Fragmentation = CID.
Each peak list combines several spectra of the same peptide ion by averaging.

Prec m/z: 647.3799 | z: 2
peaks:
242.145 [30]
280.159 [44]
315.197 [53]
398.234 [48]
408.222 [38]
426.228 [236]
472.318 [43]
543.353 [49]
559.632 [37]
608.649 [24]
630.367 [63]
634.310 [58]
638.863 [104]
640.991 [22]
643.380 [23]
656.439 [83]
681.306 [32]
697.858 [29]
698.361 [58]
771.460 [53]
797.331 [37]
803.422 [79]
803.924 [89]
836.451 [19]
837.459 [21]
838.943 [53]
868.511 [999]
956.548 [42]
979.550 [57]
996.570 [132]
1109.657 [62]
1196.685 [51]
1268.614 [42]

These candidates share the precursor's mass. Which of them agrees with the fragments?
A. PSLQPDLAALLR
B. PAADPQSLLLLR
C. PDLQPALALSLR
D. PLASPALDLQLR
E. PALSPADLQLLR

Result: A, PSLQPDLAALLR. Looking at matched b and y ions, we get 9 for A, 1 for B, 1 for C, 1 for D and 1 for E.

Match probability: 99%
Ions assigned:
868.511 y8
426.228 b4
996.570 y9
638.863 p-17^2
656.439 y6
1109.657 y10
979.550 y9-17
771.460 y7
1196.685 y11
543.353 y5
398.234 a4
280.159 b3-18
472.318 y4
408.222 b4-18
242.145 int LQ